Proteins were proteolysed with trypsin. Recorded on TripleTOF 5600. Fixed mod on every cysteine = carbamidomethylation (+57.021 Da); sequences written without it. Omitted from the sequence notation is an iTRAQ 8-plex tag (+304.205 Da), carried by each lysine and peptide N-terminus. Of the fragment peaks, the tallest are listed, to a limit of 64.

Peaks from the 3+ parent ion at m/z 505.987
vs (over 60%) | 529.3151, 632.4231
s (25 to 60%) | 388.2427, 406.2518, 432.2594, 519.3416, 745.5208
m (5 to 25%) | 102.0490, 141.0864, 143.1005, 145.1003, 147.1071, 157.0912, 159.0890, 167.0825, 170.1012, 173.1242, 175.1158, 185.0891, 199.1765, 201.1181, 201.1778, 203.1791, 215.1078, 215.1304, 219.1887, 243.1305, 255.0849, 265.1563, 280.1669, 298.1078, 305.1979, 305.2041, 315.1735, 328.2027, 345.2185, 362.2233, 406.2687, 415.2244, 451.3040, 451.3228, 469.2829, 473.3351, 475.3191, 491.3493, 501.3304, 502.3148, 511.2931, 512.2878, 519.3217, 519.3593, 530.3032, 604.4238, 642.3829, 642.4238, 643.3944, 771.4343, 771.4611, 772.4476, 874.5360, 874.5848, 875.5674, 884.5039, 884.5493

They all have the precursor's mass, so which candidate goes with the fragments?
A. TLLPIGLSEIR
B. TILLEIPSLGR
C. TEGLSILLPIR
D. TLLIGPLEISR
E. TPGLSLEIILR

Answer: B, TILLEIPSLGR.

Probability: 99%
Fragment ions: {"175.1158": "y1", "185.0891": "int. PS", "243.1305": "int. LE", "265.1563": "y5^2", "328.2027": "y3-17", "345.2185": "y3", "406.2518": "b1", "415.2244": "y4-17", "432.2594": "y4", "491.3493": "a2", "501.3304": "b2-18", "511.2931": "y5-18", "512.2878": "y5-17", "519.3416": "b2", "529.3151": "y5", "604.4238": "a3", "632.4231": "b3", "642.3829": "y6", "745.5208": "b4", "771.4343": "y7", "874.5360": "b5", "884.5039": "y8"}